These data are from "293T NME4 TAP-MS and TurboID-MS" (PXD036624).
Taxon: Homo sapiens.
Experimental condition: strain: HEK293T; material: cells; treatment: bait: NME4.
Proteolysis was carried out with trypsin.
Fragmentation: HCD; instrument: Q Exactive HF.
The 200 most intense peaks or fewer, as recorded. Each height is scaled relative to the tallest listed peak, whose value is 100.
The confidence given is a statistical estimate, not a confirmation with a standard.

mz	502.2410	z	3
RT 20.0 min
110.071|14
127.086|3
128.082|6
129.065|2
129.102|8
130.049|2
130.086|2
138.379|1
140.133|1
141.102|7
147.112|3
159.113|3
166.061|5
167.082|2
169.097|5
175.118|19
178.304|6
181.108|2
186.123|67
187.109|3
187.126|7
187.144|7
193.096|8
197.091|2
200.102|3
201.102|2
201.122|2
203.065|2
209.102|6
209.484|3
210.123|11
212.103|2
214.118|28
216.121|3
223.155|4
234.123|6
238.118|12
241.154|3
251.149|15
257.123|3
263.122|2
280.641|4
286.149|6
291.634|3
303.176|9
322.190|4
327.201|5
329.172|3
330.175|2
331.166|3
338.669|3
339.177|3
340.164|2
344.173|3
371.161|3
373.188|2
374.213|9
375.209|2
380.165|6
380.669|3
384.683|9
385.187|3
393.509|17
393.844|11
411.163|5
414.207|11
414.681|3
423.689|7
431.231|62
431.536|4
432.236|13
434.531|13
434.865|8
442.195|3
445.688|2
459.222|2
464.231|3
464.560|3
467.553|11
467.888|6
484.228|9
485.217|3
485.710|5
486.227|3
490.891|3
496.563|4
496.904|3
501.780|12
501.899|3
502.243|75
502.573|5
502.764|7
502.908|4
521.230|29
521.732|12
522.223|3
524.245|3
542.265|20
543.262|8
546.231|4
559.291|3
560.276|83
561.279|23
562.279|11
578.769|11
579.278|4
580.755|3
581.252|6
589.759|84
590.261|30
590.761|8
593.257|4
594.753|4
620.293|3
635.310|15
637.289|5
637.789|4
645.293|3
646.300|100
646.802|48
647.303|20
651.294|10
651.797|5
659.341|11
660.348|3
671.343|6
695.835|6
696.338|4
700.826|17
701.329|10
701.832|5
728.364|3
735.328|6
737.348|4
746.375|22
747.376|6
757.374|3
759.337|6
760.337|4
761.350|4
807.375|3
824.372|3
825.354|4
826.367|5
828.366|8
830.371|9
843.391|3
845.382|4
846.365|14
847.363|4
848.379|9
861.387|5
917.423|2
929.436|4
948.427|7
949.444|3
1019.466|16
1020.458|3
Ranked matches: {"NVIHASDSVEGAQR + a sodium ion in place of a proton (+21.982 Da) (site open)": "90%"}
Neutral mass: 1503.701 Da
Peak identities:
110.071  immonium H
129.065  internal GA
159.113  internal SV-CO
169.097  internal SV-H2O
175.118  y1
181.108  internal HA-CO
186.123  a2
187.109  internal SV
187.126  a2+i
197.091  b2-NH3
200.102  internal AQ
209.102  internal HA
214.118  b2
216.121  y4^2
223.155  internal IH-CO
251.149  internal IH
257.123  internal GAQ
280.641  y5^2
286.149  y2-NH3
303.176  y2
327.201  b3
374.213  y3
393.509  y11^3
393.844  y11^3+i
414.207  y4-NH3
414.681  b8-H2O^2
423.689  b8^2
431.231  y4
432.236  y4+i
442.195  y8^2
485.710  y9^2
496.563  p-NH3^3
502.243  p^3
502.573  p^3+i
502.908  p^3+2i
521.230  y10^2
521.732  y10^2+i
542.265  y5-H2O
560.276  y5
561.279  y5+i
562.279  y5+2i
580.755  y11-H2O^2
589.759  y11^2
590.261  y11^2+i
590.761  y11^2+2i
593.257  b12-NH3^2
646.300  y12^2
646.802  y12^2+i
647.303  y12^2+2i
659.341  y6
660.348  y6+i
695.835  y13^2
696.338  y13^2+i
728.364  y7-H2O
746.375  y7
747.376  y7+i
759.337  b7
760.337  b7+i
846.365  b8
847.363  b8+i